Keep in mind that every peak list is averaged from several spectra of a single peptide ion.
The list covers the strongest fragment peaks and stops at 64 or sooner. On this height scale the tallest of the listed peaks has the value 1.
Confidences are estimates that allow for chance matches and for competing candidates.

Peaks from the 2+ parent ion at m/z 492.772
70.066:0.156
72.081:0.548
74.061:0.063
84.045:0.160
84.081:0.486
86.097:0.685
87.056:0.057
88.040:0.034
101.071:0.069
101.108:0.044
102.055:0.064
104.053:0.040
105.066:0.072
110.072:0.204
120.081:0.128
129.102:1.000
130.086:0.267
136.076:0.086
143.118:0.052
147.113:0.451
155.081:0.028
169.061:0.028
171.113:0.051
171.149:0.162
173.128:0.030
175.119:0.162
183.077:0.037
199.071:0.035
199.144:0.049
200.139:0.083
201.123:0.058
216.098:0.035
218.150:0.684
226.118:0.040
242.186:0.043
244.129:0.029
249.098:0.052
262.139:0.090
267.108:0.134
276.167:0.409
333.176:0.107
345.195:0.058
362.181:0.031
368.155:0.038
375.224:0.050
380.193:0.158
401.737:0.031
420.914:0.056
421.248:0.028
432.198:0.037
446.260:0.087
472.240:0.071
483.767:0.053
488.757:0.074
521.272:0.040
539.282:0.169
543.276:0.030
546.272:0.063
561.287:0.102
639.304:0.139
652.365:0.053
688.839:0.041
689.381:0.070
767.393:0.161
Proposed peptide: Q[-17.0265]AIKDIN[+0.9840]AK
ID confidence: 99%
Other contenders: none found
Elemental formula: C43H73N11O15 | Intensity explained: 58% | Protein match: Leucine-specific-binding protein (livK, P04816) | Stretches of unproven order: Q1-A2
Fragment matches: a1 = 84.045 | immonium K-NH3 = 84.081 | immonium L/I = 86.097 | immonium D = 88.040 | immonium K = 101.108 | y1-H2O = 129.102 | y1-NH3 = 130.086 | y1 = 147.113 | a2 = 155.081 | b2 = 183.077 | y2-H2O = 200.139 | y2-NH3 = 201.123 | y2 = 218.150 | y3 = 333.176 | y6^2 = 345.195 | y7^2 = 401.737 | y4 = 446.260 | int. KDIN[+0.9840] = 472.240 | precursor-H2O^2 = 483.767 | b5-H2O = 521.272 | b5 = 539.282 | y5-H2O = 543.276 | y5 = 561.287 | b6 = 652.365 | y6 = 689.381 | b7 = 767.393

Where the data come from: This sample is of Escherichia coli origin. Spectra were acquired by HCD fragmentation.